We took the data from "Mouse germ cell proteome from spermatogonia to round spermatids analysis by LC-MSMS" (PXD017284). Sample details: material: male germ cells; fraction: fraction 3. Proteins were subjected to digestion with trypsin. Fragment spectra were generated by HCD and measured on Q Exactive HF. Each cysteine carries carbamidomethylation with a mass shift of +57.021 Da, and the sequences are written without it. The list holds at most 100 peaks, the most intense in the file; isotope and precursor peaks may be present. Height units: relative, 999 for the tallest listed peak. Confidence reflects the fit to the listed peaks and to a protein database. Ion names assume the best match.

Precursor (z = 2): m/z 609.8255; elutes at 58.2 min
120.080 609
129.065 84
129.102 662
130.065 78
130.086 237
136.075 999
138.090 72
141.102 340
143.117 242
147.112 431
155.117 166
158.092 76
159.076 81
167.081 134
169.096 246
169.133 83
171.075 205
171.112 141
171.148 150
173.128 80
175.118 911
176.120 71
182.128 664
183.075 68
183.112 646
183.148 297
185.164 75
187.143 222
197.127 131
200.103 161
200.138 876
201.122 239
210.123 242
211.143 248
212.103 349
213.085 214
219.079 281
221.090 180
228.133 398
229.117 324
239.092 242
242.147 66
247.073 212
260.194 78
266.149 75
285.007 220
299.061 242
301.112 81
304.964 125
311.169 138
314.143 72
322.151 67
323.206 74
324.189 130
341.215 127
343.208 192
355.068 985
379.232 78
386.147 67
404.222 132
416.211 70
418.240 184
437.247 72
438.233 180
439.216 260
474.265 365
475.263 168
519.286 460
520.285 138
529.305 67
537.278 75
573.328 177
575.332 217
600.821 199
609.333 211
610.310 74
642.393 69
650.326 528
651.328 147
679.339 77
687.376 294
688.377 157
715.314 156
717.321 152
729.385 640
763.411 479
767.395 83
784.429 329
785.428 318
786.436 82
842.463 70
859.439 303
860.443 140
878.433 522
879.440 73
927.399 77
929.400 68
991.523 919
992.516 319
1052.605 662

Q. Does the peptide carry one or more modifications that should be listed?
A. None to report.

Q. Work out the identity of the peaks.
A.
175.118 y1
418.240 y4
519.286 y5
650.326 y6
763.411 y7
878.433 y8
991.523 y9
228.133 b2
341.215 b3
158.092 y1-NH3
210.123 b2-H2O
323.206 b3-H2O
324.189 b3-NH3
438.233 b4-H2O
439.216 b4-NH3
200.138 a2
600.821 precursor-H2O 2+
176.120 y1 isotope
520.285 y5 isotope
651.328 y6 isotope
879.440 y8 isotope

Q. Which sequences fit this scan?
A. QVLDLMTTAAR [confident, 99%]
Probable co-eluting peptide: VVTHM(ox)MPDLPNVGLER (3+, m/z 608.64): b4 437.247, y4 474.265, y6 687.376, y7 784.429, b8 927.399